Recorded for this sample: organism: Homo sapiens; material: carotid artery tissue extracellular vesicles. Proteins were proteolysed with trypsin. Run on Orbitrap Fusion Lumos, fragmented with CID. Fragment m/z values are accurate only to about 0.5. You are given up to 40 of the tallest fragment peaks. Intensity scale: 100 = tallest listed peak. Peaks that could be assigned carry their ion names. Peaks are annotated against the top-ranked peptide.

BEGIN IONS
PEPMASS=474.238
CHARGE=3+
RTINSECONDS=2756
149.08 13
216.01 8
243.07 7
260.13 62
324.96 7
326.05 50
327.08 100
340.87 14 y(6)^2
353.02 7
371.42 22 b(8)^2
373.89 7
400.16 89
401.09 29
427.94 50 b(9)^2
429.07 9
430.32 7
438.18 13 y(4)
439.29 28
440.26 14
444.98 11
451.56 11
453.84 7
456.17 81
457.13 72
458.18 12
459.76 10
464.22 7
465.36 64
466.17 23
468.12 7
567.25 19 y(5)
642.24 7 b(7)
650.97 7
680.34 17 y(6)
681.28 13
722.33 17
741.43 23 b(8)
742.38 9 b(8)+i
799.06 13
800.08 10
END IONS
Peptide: IGEAEAAVIEAM(+31.99)GK
Certainty: toss-up